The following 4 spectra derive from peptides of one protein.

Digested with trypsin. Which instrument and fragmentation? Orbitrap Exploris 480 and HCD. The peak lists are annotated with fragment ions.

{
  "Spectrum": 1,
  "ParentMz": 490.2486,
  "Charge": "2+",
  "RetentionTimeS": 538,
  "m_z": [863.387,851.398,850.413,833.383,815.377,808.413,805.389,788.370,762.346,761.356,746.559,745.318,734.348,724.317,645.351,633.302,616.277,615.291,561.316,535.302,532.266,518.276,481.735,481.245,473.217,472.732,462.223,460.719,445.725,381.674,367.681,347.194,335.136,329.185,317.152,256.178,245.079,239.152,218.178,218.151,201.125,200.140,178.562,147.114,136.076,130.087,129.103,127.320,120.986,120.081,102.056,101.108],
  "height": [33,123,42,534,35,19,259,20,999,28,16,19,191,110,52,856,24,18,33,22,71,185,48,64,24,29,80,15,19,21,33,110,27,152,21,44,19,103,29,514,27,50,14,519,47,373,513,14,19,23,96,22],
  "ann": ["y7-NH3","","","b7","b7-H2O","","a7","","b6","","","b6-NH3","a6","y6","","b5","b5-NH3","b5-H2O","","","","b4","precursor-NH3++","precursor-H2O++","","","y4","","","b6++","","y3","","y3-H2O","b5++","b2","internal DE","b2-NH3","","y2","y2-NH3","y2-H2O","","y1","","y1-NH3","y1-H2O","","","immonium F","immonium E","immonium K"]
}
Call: VRFDDEAK (99%)
Probably co-isolated: NGYIYHGR, 2+, precursor 490.24. Ions: b3 335.136, y4 532.266, y5 645.351, y6 808.413

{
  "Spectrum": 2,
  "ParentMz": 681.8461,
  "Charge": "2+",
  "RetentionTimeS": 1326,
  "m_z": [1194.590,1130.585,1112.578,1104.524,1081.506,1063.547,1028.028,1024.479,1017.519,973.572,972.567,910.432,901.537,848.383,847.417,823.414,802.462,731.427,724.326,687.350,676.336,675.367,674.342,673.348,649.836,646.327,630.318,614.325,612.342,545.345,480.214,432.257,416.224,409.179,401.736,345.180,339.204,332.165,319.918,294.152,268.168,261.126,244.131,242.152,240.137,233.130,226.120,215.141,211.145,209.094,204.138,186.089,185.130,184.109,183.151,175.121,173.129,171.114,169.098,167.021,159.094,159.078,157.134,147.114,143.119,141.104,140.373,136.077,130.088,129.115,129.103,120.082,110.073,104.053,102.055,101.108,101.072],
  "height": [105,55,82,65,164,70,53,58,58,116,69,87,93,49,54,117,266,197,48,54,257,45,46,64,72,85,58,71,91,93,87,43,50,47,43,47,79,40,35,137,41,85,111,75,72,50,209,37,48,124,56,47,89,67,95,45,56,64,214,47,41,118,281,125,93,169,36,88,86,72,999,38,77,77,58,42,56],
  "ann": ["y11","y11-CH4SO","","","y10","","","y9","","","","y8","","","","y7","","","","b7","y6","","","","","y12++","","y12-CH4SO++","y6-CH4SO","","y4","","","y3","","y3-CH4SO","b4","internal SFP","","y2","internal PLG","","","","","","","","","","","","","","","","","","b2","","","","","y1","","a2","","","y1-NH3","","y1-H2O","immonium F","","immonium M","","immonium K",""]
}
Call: APLGNSFPVADM[+15.9949]K (99%)

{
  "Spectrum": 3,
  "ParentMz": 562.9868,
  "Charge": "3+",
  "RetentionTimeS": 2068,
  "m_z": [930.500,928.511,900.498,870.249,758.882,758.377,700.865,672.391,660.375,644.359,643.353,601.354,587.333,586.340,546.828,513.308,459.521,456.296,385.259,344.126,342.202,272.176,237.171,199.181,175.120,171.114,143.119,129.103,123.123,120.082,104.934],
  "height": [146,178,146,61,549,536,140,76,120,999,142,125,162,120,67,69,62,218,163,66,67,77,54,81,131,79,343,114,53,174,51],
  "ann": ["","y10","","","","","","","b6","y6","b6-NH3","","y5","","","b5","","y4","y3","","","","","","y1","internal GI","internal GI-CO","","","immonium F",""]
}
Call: GKDIVFVGGGIGMAPLR (99%)
Probably co-isolated: LLDLAPVMVR, 2+, precursor 563.84. Ions: b3 342.202, y5 601.354, y6 672.391, y8 900.498

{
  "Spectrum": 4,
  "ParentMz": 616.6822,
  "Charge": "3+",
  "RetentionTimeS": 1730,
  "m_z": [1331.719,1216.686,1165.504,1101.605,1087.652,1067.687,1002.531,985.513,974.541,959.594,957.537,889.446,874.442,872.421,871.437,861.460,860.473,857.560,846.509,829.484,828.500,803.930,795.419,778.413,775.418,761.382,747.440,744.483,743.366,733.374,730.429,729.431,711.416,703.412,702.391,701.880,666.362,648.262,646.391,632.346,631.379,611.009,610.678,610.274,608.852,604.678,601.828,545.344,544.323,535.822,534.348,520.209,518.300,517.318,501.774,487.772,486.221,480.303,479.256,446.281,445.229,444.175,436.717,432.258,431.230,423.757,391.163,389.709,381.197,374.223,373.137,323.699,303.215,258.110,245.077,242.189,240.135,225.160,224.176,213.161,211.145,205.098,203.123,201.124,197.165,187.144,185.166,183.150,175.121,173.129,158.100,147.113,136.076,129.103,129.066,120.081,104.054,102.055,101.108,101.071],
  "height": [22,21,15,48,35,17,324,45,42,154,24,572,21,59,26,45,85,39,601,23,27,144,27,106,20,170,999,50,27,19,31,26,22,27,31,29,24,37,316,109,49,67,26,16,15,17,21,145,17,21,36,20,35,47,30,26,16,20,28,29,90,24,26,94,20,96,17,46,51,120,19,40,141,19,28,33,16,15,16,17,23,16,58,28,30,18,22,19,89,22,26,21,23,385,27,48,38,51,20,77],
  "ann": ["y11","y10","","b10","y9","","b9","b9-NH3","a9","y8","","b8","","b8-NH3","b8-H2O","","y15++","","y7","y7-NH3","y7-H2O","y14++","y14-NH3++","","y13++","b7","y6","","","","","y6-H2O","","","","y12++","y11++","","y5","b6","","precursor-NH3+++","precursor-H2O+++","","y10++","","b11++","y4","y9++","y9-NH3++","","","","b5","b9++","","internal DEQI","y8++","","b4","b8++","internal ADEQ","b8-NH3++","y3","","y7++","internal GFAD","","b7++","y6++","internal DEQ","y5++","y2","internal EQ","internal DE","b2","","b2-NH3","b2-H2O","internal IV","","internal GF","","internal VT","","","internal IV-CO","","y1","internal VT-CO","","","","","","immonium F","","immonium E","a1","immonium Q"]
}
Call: KLGFADEQIVTTLEKR (99%)

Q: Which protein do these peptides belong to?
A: Hydrogenase (C3Y92_00585, A0A4P6HHI9, Solidesulfovibrio carbinolicus).

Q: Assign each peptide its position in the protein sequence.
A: VRFDDEAK (30-37), APLGNSFPVADMK (100-112), GKDIVFVGGGIGMAPLR (113-129), KLGFADEQIVTTLEKR (226-241).

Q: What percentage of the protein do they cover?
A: 19% of the sequence (54 out of 278 residues).